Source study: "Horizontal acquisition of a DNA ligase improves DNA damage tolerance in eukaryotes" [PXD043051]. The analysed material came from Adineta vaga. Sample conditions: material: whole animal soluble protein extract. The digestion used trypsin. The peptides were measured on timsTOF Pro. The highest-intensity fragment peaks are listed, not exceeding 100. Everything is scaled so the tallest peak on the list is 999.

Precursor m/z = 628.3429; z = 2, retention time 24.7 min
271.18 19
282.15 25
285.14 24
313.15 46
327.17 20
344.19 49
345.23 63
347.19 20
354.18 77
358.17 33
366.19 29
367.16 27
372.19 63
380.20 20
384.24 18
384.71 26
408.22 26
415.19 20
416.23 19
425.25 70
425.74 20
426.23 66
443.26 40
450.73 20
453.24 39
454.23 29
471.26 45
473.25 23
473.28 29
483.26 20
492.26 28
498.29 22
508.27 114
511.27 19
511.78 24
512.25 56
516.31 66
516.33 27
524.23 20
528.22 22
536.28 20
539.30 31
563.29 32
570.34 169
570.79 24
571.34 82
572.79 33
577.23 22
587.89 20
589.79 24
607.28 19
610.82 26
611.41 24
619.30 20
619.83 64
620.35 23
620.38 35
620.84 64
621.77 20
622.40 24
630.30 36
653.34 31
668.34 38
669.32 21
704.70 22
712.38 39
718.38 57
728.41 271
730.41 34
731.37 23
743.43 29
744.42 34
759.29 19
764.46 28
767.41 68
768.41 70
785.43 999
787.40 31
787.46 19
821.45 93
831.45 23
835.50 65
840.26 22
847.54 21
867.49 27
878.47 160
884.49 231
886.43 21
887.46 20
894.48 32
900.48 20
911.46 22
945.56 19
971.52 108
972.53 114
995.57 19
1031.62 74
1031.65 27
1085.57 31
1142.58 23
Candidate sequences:
* LGNSVGTGPQGIR | almost certain
Precursor error: +2.5 ppm
Matched intensity: 53%
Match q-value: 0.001
From protein: Carboxypeptidase Q (EDS130_LOCUS1901, A0A813NVR9)
Observed mass: 1254.671 Da
Residues the ladder does not order: T7-G8, G11-R13
Peak assignments: 345.23 -> y3+, 473.28 -> y4+, 570.34 -> y5+, 728.41 -> y7+, 785.43 -> y8+, 884.49 -> y9+, 971.52 -> y10+, 1085.57 -> y11+, 1142.58 -> y12+, 372.19 -> b4+, 471.26 -> b5+, 911.46 -> b10+, 271.18 -> y2-NH3+, 767.41 -> y8-H2O+, 768.41 -> y8-NH3+, 563.29 -> y12-NH3++, 354.18 -> b4-H2O+, 453.24 -> b5-H2O+, 454.23 -> b5-NH3+, 668.34 -> b8-H2O+, 669.32 -> b8-NH3+, 344.19 -> a4+, 443.26 -> a5+, 619.83 -> parent-NH3++, 313.15 -> int. GTGP, 358.17 -> int. GNSV, 972.53 -> y10+ isotope